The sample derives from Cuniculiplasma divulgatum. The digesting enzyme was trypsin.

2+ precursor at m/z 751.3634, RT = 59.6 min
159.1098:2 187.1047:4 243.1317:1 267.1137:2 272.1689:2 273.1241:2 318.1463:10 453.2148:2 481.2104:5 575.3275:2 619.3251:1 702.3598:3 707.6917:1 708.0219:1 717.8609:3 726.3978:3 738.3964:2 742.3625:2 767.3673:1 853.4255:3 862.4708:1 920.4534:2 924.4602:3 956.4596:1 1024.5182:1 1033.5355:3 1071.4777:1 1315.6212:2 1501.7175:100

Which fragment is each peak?
272.1689 -> y2 +PR; 575.3275 -> y5 +GFV; 738.3964 -> y6 +Y; 853.4255 -> y7 +D; 924.4602 -> y8 +A; 1315.6212 -> y11 +MYP; 187.1047 -> b2 +SV; 318.1463 -> b3 +M; 481.2104 -> b4 +Y; 159.1098 -> a2; 453.2148 -> a4; 742.3625 -> p-H2O^2; 1501.7175 -> p

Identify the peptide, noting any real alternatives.
SVMYPADYGFVPR
Match probability: 0.99

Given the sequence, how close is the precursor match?
Referenced to the computed m/z of 751.3608, the error is +3.4 ppm.

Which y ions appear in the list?
y2, y5, y6, y7, y8 and y11.